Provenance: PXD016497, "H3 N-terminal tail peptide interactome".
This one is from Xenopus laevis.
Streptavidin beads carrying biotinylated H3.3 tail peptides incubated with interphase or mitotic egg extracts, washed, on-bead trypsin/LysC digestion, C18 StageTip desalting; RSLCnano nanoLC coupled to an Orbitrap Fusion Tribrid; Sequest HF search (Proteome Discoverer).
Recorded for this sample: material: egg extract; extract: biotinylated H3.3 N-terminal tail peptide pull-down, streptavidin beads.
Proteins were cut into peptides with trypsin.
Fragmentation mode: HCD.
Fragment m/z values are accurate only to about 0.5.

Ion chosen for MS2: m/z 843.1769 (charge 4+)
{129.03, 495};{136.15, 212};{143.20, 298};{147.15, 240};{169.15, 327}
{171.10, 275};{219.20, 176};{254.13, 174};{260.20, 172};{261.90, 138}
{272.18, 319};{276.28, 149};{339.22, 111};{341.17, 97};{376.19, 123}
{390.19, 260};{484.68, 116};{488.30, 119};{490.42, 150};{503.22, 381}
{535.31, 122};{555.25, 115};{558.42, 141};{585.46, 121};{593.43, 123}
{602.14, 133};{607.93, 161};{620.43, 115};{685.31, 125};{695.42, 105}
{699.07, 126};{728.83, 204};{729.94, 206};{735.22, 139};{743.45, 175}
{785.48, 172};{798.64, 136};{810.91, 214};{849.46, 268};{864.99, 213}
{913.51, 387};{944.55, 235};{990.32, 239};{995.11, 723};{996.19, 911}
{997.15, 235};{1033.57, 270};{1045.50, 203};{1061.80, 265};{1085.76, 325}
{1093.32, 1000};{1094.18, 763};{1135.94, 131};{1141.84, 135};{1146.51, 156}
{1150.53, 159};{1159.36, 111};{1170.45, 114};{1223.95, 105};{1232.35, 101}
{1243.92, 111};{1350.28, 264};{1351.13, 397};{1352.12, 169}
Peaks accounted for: 147.15 (y1+), 260.20 (y2+), 490.42 (y4+), 1033.57 (y9+), 849.46 (y14++), 913.51 (y15++), 995.11 (y16++), 1093.32 (y18++), 1350.28 (y23++), 996.19 (y26+++), 171.10 (b2+), 272.18 (b3+), 593.43 (b12++), 129.03 (y1-H2O+), 254.13 (b3-H2O+), 143.20 (a2+), 136.15 (Y immonium)
Likeliest peptide: VATIGTKPDSNTPVYQESYERMEALVTELK, 0.90
Modifications: none
Chemical formula: C147H237N37O51S
Precursor error: -0.7 ppm
Share of listed intensity explained: 42%
Backbone bonds with an ion: 12 of 29
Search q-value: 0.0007
Order taken from the database: V1-A2, G5-K7, P8-T12, P13-V14, E17-R21, M22-V26, T27-E28